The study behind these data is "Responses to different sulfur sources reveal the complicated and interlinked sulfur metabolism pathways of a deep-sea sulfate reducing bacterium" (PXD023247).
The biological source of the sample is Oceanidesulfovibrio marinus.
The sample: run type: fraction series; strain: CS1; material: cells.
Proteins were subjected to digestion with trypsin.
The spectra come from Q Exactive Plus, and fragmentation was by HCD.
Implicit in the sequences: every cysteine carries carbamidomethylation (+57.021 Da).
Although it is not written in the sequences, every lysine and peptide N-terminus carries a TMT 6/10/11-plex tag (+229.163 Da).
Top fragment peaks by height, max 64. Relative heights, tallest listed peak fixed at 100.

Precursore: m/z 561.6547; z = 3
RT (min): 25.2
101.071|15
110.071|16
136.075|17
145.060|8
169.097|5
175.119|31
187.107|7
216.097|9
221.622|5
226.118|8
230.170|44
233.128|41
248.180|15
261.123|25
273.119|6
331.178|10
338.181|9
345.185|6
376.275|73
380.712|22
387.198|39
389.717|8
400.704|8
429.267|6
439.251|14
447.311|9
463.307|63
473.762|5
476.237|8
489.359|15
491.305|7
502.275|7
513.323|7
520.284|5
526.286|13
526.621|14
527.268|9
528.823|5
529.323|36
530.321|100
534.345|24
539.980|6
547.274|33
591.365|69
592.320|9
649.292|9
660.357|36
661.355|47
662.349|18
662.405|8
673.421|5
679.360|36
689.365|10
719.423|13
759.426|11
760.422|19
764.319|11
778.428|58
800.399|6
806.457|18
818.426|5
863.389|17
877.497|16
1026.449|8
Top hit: QAYSVVSGAGASK
Est. probability: 0.99
Molecular formula: C68[13C]8H125N17[15N]2O23
Precursor error: +1.1 ppm
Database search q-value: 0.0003
Observed mass: 1681.942 Da
Order not shown by the fragments: Q1-A2, Y3-S4
Fragment assignments:
- 101.07: imm(Q)
- 136.08: imm(Y)
- 216.10: int. SGA
- 230.17: cleaved tag
- 273.12: int. SGAG
- 376.28: y1
- 429.27: b2
- 463.31: y2
- 534.35: y3
- 591.37: y4
- 661.36: b4-H2O
- 662.41: y5
- 679.36: b4
- 719.42: y6
- 760.42: b5-H2O
- 778.43: b5
- 806.46: y7
- 877.50: b6